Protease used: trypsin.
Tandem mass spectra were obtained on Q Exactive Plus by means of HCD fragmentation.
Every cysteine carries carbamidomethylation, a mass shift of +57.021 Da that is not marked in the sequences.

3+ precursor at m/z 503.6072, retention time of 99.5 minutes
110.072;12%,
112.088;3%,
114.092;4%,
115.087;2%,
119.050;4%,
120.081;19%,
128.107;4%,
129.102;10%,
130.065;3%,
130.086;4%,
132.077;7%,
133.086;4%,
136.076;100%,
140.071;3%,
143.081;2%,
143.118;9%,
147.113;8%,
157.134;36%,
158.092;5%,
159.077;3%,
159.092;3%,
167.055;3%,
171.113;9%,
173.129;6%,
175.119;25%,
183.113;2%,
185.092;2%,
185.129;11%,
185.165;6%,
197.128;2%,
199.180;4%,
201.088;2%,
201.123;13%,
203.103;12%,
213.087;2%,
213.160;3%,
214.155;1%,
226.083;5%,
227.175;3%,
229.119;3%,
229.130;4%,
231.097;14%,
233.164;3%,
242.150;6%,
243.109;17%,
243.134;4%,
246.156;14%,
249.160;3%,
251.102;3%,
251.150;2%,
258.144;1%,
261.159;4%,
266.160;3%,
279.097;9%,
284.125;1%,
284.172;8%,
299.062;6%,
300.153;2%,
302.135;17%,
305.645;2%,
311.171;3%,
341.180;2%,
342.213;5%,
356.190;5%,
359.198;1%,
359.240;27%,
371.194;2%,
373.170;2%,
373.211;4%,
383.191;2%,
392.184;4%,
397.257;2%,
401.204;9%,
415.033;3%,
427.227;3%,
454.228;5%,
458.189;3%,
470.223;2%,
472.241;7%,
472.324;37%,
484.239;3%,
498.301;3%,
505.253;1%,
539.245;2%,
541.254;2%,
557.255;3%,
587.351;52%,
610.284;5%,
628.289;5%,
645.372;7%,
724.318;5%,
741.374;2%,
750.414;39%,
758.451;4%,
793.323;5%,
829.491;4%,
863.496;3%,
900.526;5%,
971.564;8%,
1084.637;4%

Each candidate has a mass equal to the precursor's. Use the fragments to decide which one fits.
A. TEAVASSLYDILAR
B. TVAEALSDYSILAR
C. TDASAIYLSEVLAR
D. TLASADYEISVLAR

The answer is TEAVASSLYDILAR, option A.

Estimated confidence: almost certain, 99%
Peak identities: Imm-R-NH3 at 112.09; Imm-Y at 136.08; int. AV-CO at 143.12; y1-NH3 at 158.09; int. AS at 159.08; int. AV at 171.11; int. SL-CO at 173.13; y1 at 175.12; int. SL-H2O at 183.11; int. IL-CO at 199.18; int. EA at 201.09; int. SL at 201.12; a2 at 203.10; b2-H2O at 213.09; int. IL at 227.18; int. DI at 229.12; y2-NH3 at 229.13; b2 at 231.10; int. AVA at 242.15; y2 at 246.16; int. YD-CO at 251.10; int. VAS at 258.14; int. YD at 279.10; b3-H2O at 284.13; int. EAV at 300.15; b3 at 302.14; y3-NH3 at 342.21; y3 at 359.24; int. EAVA at 371.19; a4 at 373.21; b4-H2O at 383.19; int. LYD at 392.18; b4 at 401.20; b5-H2O at 454.23; b5 at 472.24; y4 at 472.32; y5 at 587.35; b7-H2O at 628.29; b8-H2O at 741.37; y6 at 750.41; y7 at 863.50
Further peaks fit a co-eluting peptide: AINQIAAALFTIHK/3 at m/z 504.30, with y1 at 147.11; b2 at 185.13; y2 at 284.17; y3 at 397.26; b4 at 427.23; y4 at 498.30; y5 at 645.37; y6 at 758.45; y7 at 829.49; y8 at 900.53; y9 at 971.56